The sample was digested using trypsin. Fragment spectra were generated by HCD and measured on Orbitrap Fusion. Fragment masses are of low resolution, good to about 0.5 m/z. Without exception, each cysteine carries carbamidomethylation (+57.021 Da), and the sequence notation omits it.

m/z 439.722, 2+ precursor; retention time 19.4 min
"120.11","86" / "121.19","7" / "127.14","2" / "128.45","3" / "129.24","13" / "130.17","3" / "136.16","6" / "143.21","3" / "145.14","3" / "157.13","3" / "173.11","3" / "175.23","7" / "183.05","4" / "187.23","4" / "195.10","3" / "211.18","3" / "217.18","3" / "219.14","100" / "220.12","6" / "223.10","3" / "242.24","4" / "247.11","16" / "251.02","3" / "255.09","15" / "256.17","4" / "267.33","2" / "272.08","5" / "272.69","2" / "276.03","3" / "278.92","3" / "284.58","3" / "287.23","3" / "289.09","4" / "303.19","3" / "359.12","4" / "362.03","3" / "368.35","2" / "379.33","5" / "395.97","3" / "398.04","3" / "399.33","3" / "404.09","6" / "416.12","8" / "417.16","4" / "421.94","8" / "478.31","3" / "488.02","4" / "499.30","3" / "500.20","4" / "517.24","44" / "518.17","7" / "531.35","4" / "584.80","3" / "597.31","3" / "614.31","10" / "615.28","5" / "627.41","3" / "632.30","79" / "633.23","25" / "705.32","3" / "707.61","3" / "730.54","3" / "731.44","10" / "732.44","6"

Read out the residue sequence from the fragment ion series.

Neutral mass 877.429 Da (precursor m/z 439.722, 2+).

The y series is read from the C-terminus and starts from water plus a proton (19.018):
y1 175.23: +156.21 = R
y2 272.08: +96.85 = P
y3 359.12: +87.04 = S
y4 416.12: +57.00 = G
y5 517.24: +101.12 = T
y6 632.30: +115.06 = D
y7 731.44: +99.14 = V
Beyond the last y ion, up to the whole peptide (MH+): 147.00 = F

The b-ion series, read from the N-terminus, with a start of 1.007 (one proton):
b2 247.11: +246.10 = tentatively D + M, or F + V, or M(+15.99) + V, order unknown
b3 362.03: +114.92 = D

The match is FVDTGSPR (calculated mass 877.429 Da).

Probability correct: 99%
Identified fragments: 175.23 = y1 | 219.14 = a2 | 247.11 = b2 | 255.09 = y2-NH3 | 272.08 = y2 | 359.12 = y3 | 362.03 = b3 | 416.12 = y4 | 499.30 = y5-H2O | 517.24 = y5 | 518.17 = y5 isotope | 614.31 = y6-H2O | 632.30 = y6 | 633.23 = y6 isotope | 731.44 = y7 | 732.44 = y7 isotope